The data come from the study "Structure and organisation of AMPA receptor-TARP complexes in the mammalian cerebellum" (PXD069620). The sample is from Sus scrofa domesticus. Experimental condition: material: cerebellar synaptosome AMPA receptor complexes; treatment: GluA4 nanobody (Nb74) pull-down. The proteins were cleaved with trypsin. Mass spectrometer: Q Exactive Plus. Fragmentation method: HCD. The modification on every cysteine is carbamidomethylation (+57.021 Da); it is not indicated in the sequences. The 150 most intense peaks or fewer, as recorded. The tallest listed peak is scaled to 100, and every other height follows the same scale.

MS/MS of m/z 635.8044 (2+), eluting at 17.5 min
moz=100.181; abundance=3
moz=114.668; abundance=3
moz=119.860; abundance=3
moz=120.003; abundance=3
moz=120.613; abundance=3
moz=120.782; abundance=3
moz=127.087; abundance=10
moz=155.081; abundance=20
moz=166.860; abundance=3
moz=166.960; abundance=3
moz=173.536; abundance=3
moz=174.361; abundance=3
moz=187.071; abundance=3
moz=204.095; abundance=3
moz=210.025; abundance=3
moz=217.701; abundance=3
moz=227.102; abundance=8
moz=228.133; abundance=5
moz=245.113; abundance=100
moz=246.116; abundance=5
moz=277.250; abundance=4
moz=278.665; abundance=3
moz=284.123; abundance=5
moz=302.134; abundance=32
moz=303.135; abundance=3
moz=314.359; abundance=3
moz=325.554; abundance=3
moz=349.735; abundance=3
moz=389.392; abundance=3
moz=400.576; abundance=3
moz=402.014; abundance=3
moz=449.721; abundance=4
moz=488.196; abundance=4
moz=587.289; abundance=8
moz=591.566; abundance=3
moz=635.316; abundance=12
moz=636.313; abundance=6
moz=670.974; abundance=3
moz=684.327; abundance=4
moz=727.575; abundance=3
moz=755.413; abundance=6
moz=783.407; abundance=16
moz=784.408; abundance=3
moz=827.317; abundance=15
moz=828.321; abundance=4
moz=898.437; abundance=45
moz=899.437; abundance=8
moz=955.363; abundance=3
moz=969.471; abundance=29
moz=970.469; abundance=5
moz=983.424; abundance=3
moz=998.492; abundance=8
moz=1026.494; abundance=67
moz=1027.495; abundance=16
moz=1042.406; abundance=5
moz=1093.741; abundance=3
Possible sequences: {"RQTSGGPVDAGPE": "90%"}
PTMs: none | Formula: C51H83N17O21 | Theoretical neutral mass: 1269.5949 Da | Precursor error: -0.5 ppm | Intensity explained: 75% | Backbone bonds with an ion: 5 of 12 | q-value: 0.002 | Protein's organism: Sus scrofa | Residues whose order the peaks leave open: R1-G6, P7-V8, P12-E13
What each peak is: 127.087: internal GP-CO | 155.081: internal GP | 187.071: internal DA | 227.102: y2-H2O | 245.113: y2 | 246.116: y2 13C | 284.123: y3-H2O | 302.134: y3 | 303.135: y3 13C | 449.721: b9^2+ | 488.196: y5 | 587.289: b6 | 755.413: a8 | 783.407: b8 | 784.408: b8 13C | 898.437: b9 | 899.437: b9 13C | 969.471: b10 | 970.469: b10 13C | 998.492: a11 | 1026.494: b11 | 1027.495: b11 13C